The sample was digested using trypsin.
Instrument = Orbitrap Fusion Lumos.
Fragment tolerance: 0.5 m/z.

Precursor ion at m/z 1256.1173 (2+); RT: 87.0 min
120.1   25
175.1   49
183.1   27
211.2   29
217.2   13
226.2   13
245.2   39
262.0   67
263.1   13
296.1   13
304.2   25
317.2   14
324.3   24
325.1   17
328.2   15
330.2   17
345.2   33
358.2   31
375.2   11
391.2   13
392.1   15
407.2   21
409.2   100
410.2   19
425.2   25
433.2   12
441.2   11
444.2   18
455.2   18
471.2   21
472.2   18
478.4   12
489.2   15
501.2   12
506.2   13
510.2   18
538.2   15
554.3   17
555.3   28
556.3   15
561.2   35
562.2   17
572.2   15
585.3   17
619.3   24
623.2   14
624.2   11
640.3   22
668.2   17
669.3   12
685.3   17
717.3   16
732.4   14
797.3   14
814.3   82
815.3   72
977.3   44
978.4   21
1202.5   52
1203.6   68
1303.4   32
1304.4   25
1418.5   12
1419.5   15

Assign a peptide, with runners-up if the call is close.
{"FNM(+15.99)PIITFIDTPGAYPGVGAEER": "99%"}

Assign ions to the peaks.
* 175.1 = y1
* 245.2 = b2-NH3
* 262.0 = b2
* 304.2 = y2
* 391.2 = b3-H2O
* 392.1 = b3-NH3
* 409.2 = b3
* 410.2 = b3 M+1
* 433.2 = y3
* 489.2 = b4-NH3
* 506.2 = b4
* 561.2 = y5
* 562.2 = y5 M+1
* 619.3 = b5
* 717.3 = y7
* 732.4 = b6
* 797.3 = y8-NH3
* 814.3 = y8
* 977.3 = y9
* 978.4 = y9 M+1
* 1202.5 = y12
* 1303.4 = y13
* 1304.4 = y13 M+1
* 1418.5 = y14

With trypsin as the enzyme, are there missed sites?
No missed sites.

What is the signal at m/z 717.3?
The ion at m/z 717.3 is y7, corresponding to the last 7 residues (GVGAEER), charge 1+.

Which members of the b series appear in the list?
b2, b3, b4, b5 and b6.

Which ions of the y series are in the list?
y1, y2, y3, y5, y7, y8, y9, y12, y13 and y14.